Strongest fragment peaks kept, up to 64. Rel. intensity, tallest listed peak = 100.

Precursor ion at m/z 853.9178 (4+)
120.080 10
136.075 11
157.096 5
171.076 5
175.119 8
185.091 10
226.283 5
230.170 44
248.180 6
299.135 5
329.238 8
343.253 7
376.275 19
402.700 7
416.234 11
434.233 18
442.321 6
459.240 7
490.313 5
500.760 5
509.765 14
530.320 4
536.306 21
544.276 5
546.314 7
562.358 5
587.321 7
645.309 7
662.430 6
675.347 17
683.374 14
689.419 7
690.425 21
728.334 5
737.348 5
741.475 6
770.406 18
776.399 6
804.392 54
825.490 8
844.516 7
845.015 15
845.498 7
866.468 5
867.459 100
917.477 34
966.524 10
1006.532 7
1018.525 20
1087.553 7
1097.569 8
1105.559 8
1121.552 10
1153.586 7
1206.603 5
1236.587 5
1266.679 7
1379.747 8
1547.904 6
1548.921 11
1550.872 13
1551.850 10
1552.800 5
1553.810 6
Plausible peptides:
1. [+229.1629]-SQTEEITSTTDSVYTGGTEVMVPSFC[+57.0215]K[+229.1629], probability 0.99
Elemental formula: C140[13C]8H236N32[15N]2O53S2; Monoisotopic mass: 3411.6467 Da; Mass error: -1.4 ppm; Explained intensity: 58%; Bonds covered: 13 of 26; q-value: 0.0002; Observed mass: 3411.642 Da; Order taken from the database: S1-E4, T10-V20
Peak labels:
m/z 376.275: y1 +K[+229.1629]
m/z 536.306: y2 +C[+57.0215]
m/z 683.374: y3 +F
m/z 770.406: y4 +S
m/z 867.459: y5 +P
m/z 434.233: y5(2+)
m/z 966.524: y6 +V
m/z 1097.569: y7 +M
m/z 675.347: b4
m/z 804.392: b5 +E
m/z 917.477: b6 +I
m/z 1018.525: b7 +T
m/z 1105.559: b8 +S
m/z 1206.603: b9 +T
m/z 1087.553: b8-18
m/z 776.399: a5
m/z 157.096: int(PS-28)
m/z 185.091: int(PS)
m/z 120.080: imm. F
m/z 136.075: imm. Y
m/z 230.170: tag ion

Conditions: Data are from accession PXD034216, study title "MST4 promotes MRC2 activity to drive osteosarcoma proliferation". Sampled organism(s): Homo sapiens. Conditions of this sample: strain: SaOS-2; material: osteosarcoma cells; tmt mix: MST4 overexpression and empty vector control, three replicates each. The protein sample was treated with trypsin for digestion. Acquired on Orbitrap Fusion with HCD.